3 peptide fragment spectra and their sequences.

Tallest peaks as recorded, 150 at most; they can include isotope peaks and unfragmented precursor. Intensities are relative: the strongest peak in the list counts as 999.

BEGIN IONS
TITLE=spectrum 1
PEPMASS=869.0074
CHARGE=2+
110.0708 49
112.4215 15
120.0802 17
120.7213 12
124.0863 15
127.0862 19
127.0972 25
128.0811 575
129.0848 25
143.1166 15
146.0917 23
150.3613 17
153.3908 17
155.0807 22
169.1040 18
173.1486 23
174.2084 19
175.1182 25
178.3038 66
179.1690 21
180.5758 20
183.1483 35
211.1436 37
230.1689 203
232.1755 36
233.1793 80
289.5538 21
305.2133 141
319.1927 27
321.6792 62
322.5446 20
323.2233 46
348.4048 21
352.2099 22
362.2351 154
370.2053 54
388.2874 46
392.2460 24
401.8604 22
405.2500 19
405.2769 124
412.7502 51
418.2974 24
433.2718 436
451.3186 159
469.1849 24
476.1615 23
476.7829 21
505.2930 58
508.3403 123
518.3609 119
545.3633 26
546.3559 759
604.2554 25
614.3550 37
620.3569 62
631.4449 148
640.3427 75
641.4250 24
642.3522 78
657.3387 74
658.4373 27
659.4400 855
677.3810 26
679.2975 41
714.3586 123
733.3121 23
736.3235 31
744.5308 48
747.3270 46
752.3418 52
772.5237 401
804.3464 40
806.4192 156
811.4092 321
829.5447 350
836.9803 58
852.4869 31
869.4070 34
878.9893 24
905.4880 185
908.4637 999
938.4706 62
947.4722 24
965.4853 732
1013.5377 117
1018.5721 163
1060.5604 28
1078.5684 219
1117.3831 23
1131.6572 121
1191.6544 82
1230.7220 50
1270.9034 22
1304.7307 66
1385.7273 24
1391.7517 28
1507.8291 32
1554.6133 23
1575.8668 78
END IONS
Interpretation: [+304.2071]-GALLLGPPGC[+45.9877]GK[+304.2071]
ID confidence: 90%
Organism: Mus musculus
Fragment assignments:
internal GP-28 127.0862
internal GP 155.0807
cleaved tag 305.2133
b1 362.2351
a2 405.2769
b2 433.2718
y1 451.3186
y2 508.3403
a3 518.3609
b3 546.3559
a4 631.4449
b4-18 641.4250
y3 657.3387
b4 659.4400
y4 714.3586
a5 744.5308
b5 772.5237
y5 811.4092
b6 829.5447
y6 908.4637
y7 965.4853
y8 1078.5684
y9 1191.6544
y10 1304.7307

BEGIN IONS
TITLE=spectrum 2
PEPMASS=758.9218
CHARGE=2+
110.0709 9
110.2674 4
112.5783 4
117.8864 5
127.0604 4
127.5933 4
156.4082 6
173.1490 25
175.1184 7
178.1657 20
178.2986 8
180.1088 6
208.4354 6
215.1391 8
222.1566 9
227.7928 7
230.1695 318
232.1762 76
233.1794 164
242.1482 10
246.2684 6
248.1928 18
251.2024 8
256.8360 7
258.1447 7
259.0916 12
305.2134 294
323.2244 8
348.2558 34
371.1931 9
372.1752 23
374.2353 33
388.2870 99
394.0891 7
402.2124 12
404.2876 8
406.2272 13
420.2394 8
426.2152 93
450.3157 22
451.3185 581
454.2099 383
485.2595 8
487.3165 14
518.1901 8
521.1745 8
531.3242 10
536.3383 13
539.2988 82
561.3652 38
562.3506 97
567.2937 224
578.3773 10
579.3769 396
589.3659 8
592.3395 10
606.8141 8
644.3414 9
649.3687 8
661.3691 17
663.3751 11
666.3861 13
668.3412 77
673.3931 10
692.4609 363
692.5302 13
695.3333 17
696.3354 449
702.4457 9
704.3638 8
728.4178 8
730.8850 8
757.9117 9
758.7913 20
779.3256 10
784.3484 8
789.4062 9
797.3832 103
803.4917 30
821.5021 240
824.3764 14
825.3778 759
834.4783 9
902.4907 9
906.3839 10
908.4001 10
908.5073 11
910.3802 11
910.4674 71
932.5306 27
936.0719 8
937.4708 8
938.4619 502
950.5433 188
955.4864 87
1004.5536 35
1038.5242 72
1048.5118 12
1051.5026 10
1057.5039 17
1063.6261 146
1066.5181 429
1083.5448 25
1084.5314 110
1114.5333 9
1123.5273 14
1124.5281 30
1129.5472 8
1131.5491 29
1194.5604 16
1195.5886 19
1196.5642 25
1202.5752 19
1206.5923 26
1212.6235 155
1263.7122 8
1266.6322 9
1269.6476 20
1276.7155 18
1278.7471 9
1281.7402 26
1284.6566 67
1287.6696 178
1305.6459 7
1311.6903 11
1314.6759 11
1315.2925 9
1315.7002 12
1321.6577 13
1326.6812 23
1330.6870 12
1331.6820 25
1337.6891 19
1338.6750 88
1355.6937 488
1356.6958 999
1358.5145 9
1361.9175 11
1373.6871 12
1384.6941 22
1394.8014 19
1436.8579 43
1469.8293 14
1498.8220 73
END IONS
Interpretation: [+304.2071]-C[+45.9877]LEELQK[+304.2071]
ID confidence: 90%
Organism: Mus musculus
Fragment assignments:
internal LQ 242.1482
internal EE 259.0916
cleaved tag 305.2134
internal ELQ 371.1931
internal LEE 372.1752
a1 426.2152
y1 451.3185
b1 454.2099
internal LEEL 485.2595
a2 539.2988
y2-18 561.3652
y2-17 562.3506
b2 567.2937
y2 579.3769
a3 668.3412
y3 692.4609
b3 696.3354
a4 797.3832
y4-18 803.4917
y4 821.5021
b4 825.3778
a5 910.4674
y5-18 932.5306
b5 938.4619
y5 950.5433
a6 1038.5242
b6-18 1048.5118
y6 1063.6261
b6 1066.5181

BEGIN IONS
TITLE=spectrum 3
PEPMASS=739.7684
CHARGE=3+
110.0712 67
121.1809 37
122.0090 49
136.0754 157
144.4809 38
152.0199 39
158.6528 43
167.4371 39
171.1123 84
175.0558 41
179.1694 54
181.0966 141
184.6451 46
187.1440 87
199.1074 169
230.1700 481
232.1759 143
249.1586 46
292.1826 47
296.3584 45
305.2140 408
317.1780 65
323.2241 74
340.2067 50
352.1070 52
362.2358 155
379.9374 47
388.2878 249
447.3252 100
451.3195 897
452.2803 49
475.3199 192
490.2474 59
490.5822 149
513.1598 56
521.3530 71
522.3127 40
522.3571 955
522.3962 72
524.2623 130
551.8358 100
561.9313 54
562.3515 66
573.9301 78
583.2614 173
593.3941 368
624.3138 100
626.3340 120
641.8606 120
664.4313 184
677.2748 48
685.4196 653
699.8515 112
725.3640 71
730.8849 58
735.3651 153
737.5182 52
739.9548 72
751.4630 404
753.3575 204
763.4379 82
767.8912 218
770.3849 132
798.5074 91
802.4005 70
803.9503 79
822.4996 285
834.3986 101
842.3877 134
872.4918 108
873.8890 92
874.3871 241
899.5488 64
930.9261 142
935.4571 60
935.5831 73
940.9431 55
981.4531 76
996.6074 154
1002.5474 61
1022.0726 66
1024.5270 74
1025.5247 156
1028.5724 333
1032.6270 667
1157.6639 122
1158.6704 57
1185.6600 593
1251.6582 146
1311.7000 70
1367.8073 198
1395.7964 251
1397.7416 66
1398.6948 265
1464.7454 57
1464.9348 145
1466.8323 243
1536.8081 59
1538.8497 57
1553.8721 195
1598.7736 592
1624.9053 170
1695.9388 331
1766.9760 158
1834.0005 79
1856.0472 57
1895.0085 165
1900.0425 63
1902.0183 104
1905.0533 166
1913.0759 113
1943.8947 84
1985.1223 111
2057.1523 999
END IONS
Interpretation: [+304.2071]-GLC[+45.9877]EK[+304.2071]PLASAAAK[+304.2071]
ID confidence: 90%
Organism: Mus musculus
Fragment assignments:
cleaved tag 305.2140
b1 362.2358
a2 447.3252
y1 451.3195
b2 475.3199
y2 522.3571
y3 593.3941
b3 624.3138
b6^2 641.8606
y4 664.4313
a4 725.3640
y5 751.4630
b4 753.3575
b10-18^2 803.9503
y6 822.4996
y7 935.5831
y8 1032.6270
a5 1157.6639
a5 isotope 1158.6704
b5 1185.6600
a7 1367.8073
b7 1395.7964
y9 1464.9348
b8 1466.8323
b9 1553.8721
b10 1624.9053
b11 1695.9388
b12 1766.9760
y12 1856.0472

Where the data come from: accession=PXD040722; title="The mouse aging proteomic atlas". Taxon: Mus musculus. Digestion of the proteins employed trypsin. Which instrument? Orbitrap Fusion Lumos.